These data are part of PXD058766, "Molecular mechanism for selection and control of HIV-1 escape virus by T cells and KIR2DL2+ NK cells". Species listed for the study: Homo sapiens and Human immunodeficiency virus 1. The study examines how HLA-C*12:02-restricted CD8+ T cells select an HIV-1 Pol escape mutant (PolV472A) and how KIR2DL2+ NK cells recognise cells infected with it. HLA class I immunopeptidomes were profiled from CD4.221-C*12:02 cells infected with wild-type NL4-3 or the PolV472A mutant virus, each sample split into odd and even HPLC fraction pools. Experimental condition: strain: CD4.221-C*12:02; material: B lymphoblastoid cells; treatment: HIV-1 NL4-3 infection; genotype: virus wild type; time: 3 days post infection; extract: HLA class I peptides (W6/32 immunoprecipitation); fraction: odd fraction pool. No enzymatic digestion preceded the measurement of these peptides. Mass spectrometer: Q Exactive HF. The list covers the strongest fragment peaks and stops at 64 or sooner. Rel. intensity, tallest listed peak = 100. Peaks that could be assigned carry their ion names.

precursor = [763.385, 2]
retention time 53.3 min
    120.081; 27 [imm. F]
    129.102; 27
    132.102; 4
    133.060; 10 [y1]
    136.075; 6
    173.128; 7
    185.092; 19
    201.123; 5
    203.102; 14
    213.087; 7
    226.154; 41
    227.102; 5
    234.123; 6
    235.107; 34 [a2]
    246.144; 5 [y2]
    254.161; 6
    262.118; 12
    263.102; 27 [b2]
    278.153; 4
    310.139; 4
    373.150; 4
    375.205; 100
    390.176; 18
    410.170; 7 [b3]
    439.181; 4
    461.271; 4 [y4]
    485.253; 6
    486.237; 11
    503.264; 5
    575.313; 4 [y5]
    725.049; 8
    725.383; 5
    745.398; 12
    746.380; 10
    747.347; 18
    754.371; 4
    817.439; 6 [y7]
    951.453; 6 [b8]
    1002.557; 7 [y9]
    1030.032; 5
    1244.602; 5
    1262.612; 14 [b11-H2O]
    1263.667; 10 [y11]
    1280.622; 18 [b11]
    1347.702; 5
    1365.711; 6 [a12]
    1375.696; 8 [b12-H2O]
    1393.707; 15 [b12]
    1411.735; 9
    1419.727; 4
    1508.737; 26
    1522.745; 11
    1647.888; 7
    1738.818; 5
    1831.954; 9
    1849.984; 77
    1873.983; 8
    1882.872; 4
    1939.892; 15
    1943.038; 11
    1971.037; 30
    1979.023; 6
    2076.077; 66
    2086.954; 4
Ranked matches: {"DFFNGKELNKSIN": 0.99}
PTMs: none
Molecular formula: C68H104N18O22
Calculated mass: 1524.7573 Da
Explained intensity: 24%
Backbone bonds with an ion: 8 of 12
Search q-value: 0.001
Measured neutral mass: 1524.755 Da
Residues the ladder does not order: D1-F2, G5-K6, E7-L8, K10-S11